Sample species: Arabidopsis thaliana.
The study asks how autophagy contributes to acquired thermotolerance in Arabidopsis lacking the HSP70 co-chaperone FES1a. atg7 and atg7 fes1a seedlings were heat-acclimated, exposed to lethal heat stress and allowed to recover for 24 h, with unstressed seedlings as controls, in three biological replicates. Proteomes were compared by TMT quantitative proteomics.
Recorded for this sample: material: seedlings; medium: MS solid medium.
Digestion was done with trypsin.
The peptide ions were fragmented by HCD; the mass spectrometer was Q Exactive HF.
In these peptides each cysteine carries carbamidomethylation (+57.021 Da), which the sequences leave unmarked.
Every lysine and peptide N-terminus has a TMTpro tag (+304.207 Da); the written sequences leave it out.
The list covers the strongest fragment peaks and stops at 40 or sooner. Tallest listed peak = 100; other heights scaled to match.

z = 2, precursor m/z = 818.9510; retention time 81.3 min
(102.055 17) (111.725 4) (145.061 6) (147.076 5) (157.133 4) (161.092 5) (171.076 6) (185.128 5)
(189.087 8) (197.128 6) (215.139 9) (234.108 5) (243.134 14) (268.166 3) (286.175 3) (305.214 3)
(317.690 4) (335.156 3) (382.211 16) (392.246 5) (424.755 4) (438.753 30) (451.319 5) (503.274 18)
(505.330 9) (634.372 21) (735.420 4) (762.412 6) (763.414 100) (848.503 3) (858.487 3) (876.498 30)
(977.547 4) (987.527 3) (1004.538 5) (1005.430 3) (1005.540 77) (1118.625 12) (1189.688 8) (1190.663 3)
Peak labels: 147.076: y2, 234.108: y3, 335.156: y4, 392.246: b1, 505.330: b2, 634.372: b3, 763.414: b4, 876.498: b5, 1005.540: b6, 1118.625: b7, 858.487: b5-H2O, 987.527: b6-H2O, 735.420: a4, 848.503: a5, 977.547: a6, 145.061: internal SG, 157.133: internal LA-CO, 161.092: internal TS-CO, 171.076: internal TS-H2O, 185.128: internal LA, 189.087: internal TS, 197.128: internal LT-H2O, 215.139: internal LT, 243.134: internal LE, 268.166: internal ALT-H2O, 286.175: internal ALT, 102.055: imm E, 305.214: tag ion
Peptide: SLEEIELALTSGA (confidence 99%)
Molecular formula: C65[13C]7H122N14[15N]2O26
Calculated mass: 1635.8892 Da
Backbone bonds with an ion: 10 of 12
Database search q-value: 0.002
Precursor neutral mass: 1635.887 Da
Stretches of unproven order: A8-L9, G12-A13